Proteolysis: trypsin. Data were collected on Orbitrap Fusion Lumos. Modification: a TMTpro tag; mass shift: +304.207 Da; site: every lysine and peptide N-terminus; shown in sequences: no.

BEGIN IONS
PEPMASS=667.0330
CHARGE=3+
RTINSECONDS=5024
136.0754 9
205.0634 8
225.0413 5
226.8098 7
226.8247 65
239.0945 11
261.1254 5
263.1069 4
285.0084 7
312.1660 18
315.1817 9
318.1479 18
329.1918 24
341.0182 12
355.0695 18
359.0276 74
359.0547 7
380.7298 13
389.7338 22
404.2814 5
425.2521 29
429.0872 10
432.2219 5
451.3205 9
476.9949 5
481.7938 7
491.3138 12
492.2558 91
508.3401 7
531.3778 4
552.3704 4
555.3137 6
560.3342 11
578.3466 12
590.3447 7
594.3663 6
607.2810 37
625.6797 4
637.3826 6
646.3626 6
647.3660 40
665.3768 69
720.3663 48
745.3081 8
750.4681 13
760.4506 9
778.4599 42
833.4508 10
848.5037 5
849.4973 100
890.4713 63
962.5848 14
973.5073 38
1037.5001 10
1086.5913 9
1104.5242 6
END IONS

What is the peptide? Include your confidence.
SVSSLAIM[Oxidation]GLIDYPGR, 0.99

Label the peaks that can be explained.
- 849.4973: b6
- 492.2558: y4
- 665.3768: b4
- 890.4713: y8
- 720.3663: y6
- 778.4599: b5
- 647.3660: b4-H2O
- 973.5073: y9-CH4SO
- 607.2810: y5
- 329.1918: y3
- 312.1660: y3-NH3
- 318.1479: IM[Oxidation]G internal
- 962.5848: b7
- 750.4681: a5
- 578.3466: b3
- 491.3138: b2
- 560.3342: b3-H2O
- 833.4508: y7
- 1037.5001: y9
- 1086.5913: y10-CH4SO
- 136.0754: Y immonium
- 760.4506: b5-H2O
- 205.0634: M[Oxidation]G internal
- 637.3826: a4
- 261.1254: IM[Oxidation] internal

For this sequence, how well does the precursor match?
From the calculated m/z, 667.0333, an error of -0.4 ppm follows.

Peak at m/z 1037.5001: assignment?
Assignment for m/z 1037.5001: y9, i.e. the last 9 residues (MGLIDYPGR), charge 1+.